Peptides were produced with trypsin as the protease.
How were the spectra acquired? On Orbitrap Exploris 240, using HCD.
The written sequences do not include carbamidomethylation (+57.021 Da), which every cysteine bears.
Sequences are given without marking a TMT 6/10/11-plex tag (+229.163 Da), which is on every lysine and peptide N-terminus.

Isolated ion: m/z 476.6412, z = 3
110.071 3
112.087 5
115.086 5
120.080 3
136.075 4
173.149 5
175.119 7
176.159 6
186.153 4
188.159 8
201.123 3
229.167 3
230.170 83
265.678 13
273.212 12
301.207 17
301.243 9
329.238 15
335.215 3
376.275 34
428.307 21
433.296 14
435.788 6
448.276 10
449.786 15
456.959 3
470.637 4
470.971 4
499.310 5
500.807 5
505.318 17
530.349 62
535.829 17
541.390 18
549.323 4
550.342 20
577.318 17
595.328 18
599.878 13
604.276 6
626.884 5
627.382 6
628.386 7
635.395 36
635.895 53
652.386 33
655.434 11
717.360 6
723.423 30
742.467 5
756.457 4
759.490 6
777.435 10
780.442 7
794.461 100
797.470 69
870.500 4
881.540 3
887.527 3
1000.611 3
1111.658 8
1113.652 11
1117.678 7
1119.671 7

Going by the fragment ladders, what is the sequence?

Neutral mass 1426.902 Da (precursor m/z 476.6412, 3+).

y ladder, read from the C-terminal end, beginning with water plus a proton (19.018):
y1 376.275: +357.257 = K(+229.16)
y2 433.296: +57.021 = G
y3 530.349: +97.053 = P
y? 887.527: +357.178 = a gap, left open
y? 1000.611: +113.084 = L/I
MH+ minus the last y ion: 427.30 = perhaps V + V, after taking off the terminal +229.16

For the b series, read from the N-terminus and start from a proton (1.007):
b1 329.238: +328.231 = V with the terminal +229.16
b2 428.307: +99.069 = V
b3 541.390: +113.083 = L/I
b4 655.434: +114.044 = N
b5 742.467: +87.033 = S

Given the precursor mass, the b ion at 742.467 and the y ion at 530.349 break bonds that are 156.10 apart: R

VVLNSRPGK is the matched peptide, and its calculated mass is 1426.903 Da. These steps cannot tell L from I.

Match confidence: 0.99
Explained peaks: 112.087 immonium R-NH3 | 230.170 whole tag | 265.678 y3^2 | 301.243 a1 | 329.238 b1 | 335.215 y4-NH3^2 | 376.275 y1 | 428.307 b2 | 433.296 y2 | 449.786 b6^2 | 470.637 precursor-H2O^3 | 470.971 precursor-H2O^3 iso1 | 500.807 y7^2 | 530.349 y3 | 541.390 b3 | 550.342 y8^2 | 655.434 b4 | 742.467 b5 | 756.457 y5-NH3 | 870.500 y6-NH3 | 881.540 b6-NH3 | 887.527 y6 | 1000.611 y7